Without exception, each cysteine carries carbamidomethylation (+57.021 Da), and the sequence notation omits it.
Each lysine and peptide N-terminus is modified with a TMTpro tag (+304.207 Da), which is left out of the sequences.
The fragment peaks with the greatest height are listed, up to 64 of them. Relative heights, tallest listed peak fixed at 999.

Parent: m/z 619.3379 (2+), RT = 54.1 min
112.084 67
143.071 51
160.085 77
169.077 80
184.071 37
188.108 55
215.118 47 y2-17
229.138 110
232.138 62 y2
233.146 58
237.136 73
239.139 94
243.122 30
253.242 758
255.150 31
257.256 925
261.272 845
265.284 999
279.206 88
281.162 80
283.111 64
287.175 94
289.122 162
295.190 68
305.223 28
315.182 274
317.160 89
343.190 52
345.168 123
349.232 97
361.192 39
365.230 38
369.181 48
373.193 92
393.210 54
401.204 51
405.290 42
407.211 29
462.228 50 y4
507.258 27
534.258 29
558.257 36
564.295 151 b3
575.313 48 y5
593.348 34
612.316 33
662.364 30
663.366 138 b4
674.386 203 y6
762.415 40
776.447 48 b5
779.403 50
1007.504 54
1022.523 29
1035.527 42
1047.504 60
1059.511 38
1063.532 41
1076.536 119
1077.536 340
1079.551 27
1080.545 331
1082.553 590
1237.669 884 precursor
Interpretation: SGDVITEGR (tentative, 60%)
Precursor neutral mass: 1236.661 Da

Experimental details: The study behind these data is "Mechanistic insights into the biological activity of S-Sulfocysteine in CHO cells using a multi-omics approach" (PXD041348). The sample is from Cricetulus griseus. Sample details: run type: fraction series; strain: CHO-K1 GS; material: cells; extract: tryptic peptides, high pH reversed-phase fraction; fraction: fraction 1. Digestion: trypsin. Tandem mass spectra were obtained on timsTOF Pro.